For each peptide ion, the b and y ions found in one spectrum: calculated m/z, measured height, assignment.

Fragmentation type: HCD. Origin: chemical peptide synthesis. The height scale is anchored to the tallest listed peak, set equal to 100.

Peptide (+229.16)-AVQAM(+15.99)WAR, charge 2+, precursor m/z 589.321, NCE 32
175.12 100 y1
301.21 33 b1
400.28 33 b2
599.37 67 b4
746.41 67 b5

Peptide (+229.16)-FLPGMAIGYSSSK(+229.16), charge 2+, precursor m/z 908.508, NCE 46
376.28 15 y1
377.24 100 b1
463.31 9 y2
490.32 29 b2
550.34 8 y3
587.38 1 b3
637.37 9 y4
644.40 10 b4
775.44 8 b5
800.44 3 y5
846.47 4 b6
857.46 9 y6
970.54 3 y7
1041.58 2 y8
1326.69 1 y11

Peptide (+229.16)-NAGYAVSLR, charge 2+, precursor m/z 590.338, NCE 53
175.12 100 y1
288.20 11 y2
344.21 49 b1
375.24 10 y3
415.25 29 b2
472.27 94 b3
474.30 6 y4
545.34 7 y5
635.34 87 b4
706.37 48 b5
708.40 3 y6
765.43 5 y7
805.44 7 b6
836.46 7 y8

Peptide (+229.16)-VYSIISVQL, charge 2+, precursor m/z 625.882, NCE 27
132.10 5 y1
260.16 94 y2
329.24 6 b1
359.23 11 y3
446.26 6 y4
492.30 3 b2
559.34 2 y5
579.33 19 b3
692.42 100 b4
805.50 97 b5
892.53 90 b6
991.60 36 b7
1119.66 5 b8

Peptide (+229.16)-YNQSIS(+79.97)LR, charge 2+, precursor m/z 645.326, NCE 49
175.12 100 y1
288.20 15 y2
393.23 41 b1
507.28 45 b2
635.34 25 b3
722.37 15 b4

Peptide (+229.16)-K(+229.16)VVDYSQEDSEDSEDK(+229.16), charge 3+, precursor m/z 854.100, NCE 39
294.22 8 b1^2
343.75 13 b2^2
376.28 45 y1
393.29 11 b3^2
450.80 100 b4^2
491.30 15 y2
532.33 12 b5^2
575.85 13 b6^2
587.43 8 b1
620.35 7 y3
639.88 12 b7^2
686.50 4 b2
704.40 6 b8^2
707.38 19 y4
761.91 16 b9^2
785.56 3 b3
805.43 3 b10^2
822.40 10 y5
900.59 10 b4
927.46 3 b12^2
951.45 3 y6
1038.48 7 y7
1063.66 2 b5
1150.69 2 b6
1153.51 4 y8
1282.55 2 y9

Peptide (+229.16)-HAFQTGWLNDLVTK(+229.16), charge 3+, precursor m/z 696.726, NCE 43
293.17 4 b3^2
357.20 25 b4^2
367.23 46 b1
376.28 42 y1
407.72 4 b5^2
436.23 17 b6^2
438.27 54 b2
477.32 100 y2
529.27 4 b7^2
576.39 46 y3
585.33 42 b3
689.48 12 y4
713.39 25 b4
804.50 8 y5
814.44 8 b5
871.46 33 b6
918.55 8 y6
1057.54 4 b7

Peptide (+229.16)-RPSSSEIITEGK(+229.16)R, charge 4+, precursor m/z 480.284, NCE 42
175.12 26 y1
193.64 8 b1^2
285.68 2 b3^2
295.20 31 y3^2
329.20 2 b4^2
349.22 2 y7^3
359.72 5 y4^2
372.71 8 b5^2
386.27 5 b1
410.25 18 y5^2
437.24 100 b6^2
466.79 29 y6^2
483.32 1 b2
493.78 38 b7^2
523.33 23 y7^2
550.32 10 b8^2
582.01 7 b12^3
587.85 10 y8^2
589.40 1 y3
600.84 3 b9^2
631.37 11 y9^2
657.39 1 b4
665.36 6 b10^2
674.89 6 y10^2
718.40 5 y11^2
744.42 2 b5
766.93 7 y12^2
819.49 4 y5
872.50 1 b12^2
873.46 21 b6
932.57 3 y6
986.55 8 b7

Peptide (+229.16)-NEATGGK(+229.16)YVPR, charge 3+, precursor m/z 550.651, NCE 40
175.12 41 y1
272.17 48 y2
344.21 28 b1
371.24 10 y3
473.26 50 b2
474.80 4 y6^2
503.31 12 y7^2
534.30 11 y4
544.29 32 b3
553.83 15 y8^2
558.82 100 b7^2
589.35 38 y9^2
640.36 90 b8^2
645.34 13 b4
653.87 18 y10^2
689.89 37 b9^2
702.36 9 b5
759.38 4 b6
1005.60 4 y7
1106.65 5 y8
1177.69 4 y9

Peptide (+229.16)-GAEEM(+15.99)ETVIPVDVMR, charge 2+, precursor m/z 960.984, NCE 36
175.12 43 y1
287.19 13 b1
306.16 7 y2
358.23 18 b2
405.23 100 y3
487.27 30 b3
520.25 6 y4
616.31 32 b4
716.38 46 y6
763.35 2 b5
829.46 12 y7
892.39 4 b6
928.53 15 y8
993.44 6 b7
1092.51 8 b8
1158.62 8 y10
1205.59 7 b9

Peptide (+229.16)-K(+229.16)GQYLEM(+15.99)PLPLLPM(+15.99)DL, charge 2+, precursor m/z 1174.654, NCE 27
394.16 3 y3
491.22 100 y4
587.43 2 b1
604.30 15 y5
711.40 1 b8^2
767.94 47 b9^2
772.51 1 b3
814.44 29 y7
816.47 3 b10^2
873.01 43 b11^2
929.55 64 b12^2
935.57 1 b4
1024.57 4 y9
1048.66 3 b5
1051.59 2 b14^2
1109.11 5 b15^2
1177.70 7 b6
1324.73 8 b7
1534.87 13 b9
1745.01 3 b11
1858.09 8 b12

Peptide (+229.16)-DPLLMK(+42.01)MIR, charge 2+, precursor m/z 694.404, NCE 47
175.12 57 y1
288.20 8 y2
345.20 100 b1
417.24 2 y6^2
419.24 8 y3
442.25 14 b2
555.33 37 b3
589.35 7 y4
668.42 40 b4
720.39 8 y5
799.46 15 b5
833.47 6 y6
946.56 3 y7
969.56 4 b6
1043.61 39 y8